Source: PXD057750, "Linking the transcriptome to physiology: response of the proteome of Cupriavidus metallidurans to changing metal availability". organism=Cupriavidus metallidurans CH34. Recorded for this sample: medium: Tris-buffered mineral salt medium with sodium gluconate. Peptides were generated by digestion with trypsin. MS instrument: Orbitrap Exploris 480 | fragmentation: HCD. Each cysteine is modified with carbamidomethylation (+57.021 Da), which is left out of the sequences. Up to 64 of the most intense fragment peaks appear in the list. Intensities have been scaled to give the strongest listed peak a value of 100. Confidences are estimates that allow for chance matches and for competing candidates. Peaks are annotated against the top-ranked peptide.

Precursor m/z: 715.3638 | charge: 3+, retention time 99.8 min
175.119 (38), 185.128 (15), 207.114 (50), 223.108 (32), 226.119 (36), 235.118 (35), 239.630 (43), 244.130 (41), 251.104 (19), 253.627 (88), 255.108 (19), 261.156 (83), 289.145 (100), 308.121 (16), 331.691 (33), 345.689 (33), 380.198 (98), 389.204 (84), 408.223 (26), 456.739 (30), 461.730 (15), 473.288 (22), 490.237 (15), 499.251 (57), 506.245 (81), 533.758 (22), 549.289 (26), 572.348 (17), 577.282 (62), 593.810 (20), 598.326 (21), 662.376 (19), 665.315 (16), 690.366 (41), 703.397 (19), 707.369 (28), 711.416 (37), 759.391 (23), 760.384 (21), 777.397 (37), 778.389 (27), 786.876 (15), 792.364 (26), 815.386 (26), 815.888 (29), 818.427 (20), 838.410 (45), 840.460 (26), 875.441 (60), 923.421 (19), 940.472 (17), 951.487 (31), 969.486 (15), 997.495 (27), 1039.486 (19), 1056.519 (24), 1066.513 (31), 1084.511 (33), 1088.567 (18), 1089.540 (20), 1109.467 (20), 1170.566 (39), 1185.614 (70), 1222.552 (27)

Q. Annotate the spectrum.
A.
175.119: y1
473.288: y4
572.348: y5
577.282: b10-NH3^2
598.326: b5
703.397: y6
711.416: b6
786.876: b14^2
818.427: y7
840.460: b7
875.441: y8
1089.540: y10
1170.566: b10

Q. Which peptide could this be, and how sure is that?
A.
#1 LRNDVLESQDVGDMVANLR: very high, 99%

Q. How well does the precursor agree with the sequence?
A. A theoretical m/z of 715.3637 puts the error at +0.2 ppm.

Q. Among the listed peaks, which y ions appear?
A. y1, y4, y5, y6, y7, y8 and y10.

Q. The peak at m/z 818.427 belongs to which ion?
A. At m/z 818.427 the ion is y7, which denotes the last 7 residues (DMVANLR), charge 1+.

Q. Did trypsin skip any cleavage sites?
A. Cleavage was missed after R2, for a total of 1.